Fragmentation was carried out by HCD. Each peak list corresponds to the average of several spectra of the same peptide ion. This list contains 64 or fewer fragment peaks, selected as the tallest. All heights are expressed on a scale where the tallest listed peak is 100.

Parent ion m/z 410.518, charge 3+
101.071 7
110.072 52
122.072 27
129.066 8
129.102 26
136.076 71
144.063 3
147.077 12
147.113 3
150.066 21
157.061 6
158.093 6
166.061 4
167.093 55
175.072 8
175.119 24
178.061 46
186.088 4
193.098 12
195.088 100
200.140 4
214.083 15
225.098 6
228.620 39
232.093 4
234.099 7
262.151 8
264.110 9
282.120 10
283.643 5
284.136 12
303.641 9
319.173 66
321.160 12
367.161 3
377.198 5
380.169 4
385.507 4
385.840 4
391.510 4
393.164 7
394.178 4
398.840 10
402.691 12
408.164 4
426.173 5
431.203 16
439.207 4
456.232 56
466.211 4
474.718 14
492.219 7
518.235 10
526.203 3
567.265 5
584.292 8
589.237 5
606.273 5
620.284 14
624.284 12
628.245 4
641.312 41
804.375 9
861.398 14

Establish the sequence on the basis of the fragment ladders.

Converting the precursor at m/z 410.518 (3+) to neutral mass gives 1228.532 Da.

y-ion ladder, read starting at the C-terminus, from H2O plus a proton (19.018):
y1 175.119: +156.101 = R
y2 262.151: +87.032 = S
y3 319.173: +57.022 = G
y4 456.232: +137.059 = H
y5 584.292: +128.060 = Q
y6 641.312: +57.020 = G
y7 804.375: +163.063 = Y
y8 861.398: +57.023 = G
Spacing between the final y ion and MH+: 368.14 = unidentified residues

Reading the b ions from the N-terminus, with a proton (1.007) as the start:
b2 195.088: +194.081 = a gap that could be G + H
b3 282.120: +87.032 = S
b5 426.173: +144.053 = a gap that could be G + S
b6 589.237: +163.064 = Y

The complement of y 861.398 lies 87.03 from b 282.120: S

Putting the steps together: <gap 194.081>SSGYGQHGSR. This is not a full sequence.

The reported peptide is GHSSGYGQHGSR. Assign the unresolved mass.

194.081: GH, 194.080 by calculation
The whole peptide comes to 1228.533 Da, against 1228.532 measured.

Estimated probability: 99%
Matched peaks:
mz,ion
175.119,y1
262.151,y2
319.173,y3
456.232,y4
228.620,y4++
584.292,y5
641.312,y6
321.160,y6++
804.375,y7
402.691,y7++
861.398,y8
431.203,y8++
474.718,y9++
518.235,y10++
391.510,y11+++
195.088,b2
282.120,b3
426.173,b5
589.237,b6
158.093,y1-NH3
439.207,y4-NH3
567.265,y5-NH3
283.643,y5-H2O++
284.136,y5-NH3++
624.284,y6-NH3
394.178,y7-NH3++
264.110,b3-H2O
408.164,b5-H2O
628.245,b7-H2O
167.093,a2
147.077,int SS-CO
157.061,int SS-H2O
175.072,int SS
186.088,int GQ
214.083,int SSG-H2O
225.098,int HS
232.093,int SSG
380.169,int GQHG
101.071,immonium Q
110.072,immonium H
136.076,immonium Y